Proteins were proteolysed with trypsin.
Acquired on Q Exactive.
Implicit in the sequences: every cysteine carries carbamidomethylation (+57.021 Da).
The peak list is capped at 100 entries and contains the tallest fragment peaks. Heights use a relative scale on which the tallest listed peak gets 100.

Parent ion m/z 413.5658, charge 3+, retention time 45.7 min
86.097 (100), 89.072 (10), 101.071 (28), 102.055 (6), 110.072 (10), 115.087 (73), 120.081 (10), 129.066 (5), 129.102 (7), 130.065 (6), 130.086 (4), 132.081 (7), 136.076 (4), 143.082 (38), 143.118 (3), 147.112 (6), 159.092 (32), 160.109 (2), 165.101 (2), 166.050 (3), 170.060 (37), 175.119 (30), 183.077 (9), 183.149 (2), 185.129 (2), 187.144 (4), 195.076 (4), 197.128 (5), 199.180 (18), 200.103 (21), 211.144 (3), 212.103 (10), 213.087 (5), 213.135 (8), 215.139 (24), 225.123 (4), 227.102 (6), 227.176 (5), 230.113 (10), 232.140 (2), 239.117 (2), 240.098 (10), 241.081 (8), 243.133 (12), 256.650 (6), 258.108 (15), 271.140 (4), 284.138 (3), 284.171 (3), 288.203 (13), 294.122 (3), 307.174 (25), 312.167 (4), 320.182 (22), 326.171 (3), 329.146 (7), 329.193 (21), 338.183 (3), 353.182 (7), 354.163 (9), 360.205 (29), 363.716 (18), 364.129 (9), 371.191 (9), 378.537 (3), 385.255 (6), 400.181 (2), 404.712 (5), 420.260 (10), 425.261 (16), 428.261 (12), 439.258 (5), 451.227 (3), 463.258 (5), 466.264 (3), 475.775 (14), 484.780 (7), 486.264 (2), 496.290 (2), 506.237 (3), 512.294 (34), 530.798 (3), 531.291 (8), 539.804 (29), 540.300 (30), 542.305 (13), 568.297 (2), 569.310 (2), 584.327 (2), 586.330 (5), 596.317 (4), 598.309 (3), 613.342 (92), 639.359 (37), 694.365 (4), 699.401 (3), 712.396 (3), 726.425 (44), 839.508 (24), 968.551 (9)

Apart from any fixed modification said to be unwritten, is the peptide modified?
No, nothing to report.

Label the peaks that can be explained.
* 86.10 = L/I immonium
* 101.07 = Q immonium
* 102.06 = E immonium
* 110.07 = H immonium
* 115.09 = a2
* 143.08 = b2
* 175.12 = y1
* 187.14 = internal IT-28
* 197.13 = internal IT-18
* 199.18 = internal LI-28
* 200.10 = internal AQ
* 213.14 = y3^2+
* 215.14 = internal IT
* 225.12 = internal EL-18
* 227.18 = internal LI
* 230.11 = internal QE-28
* 240.10 = internal QE-18
* 243.13 = internal EL
* 256.65 = y4^2+
* 258.11 = internal QE
* 271.14 = b3
* 288.20 = y2
* 307.17 = y5^2+
* 329.15 = internal AQE
* 338.18 = internal SHL
* 353.18 = internal QEL-18
* 363.72 = y6^2+
* 371.19 = internal QEL
* 400.18 = b4
* 420.26 = y7^2+
* 425.26 = y3
* 475.78 = y8-18^2+
* 484.78 = y8^2+
* 512.29 = y4
* 539.80 = y9-18^2+
* 540.30 = y9-17^2+
* 584.33 = y10^2+
* 596.32 = y5-17
* 613.34 = y5
* 726.43 = y6
* 839.51 = y7
* 968.55 = y8

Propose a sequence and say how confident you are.
  AAQELITSHLR (prob. 0.99)

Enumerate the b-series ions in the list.
b2, b3 and b4.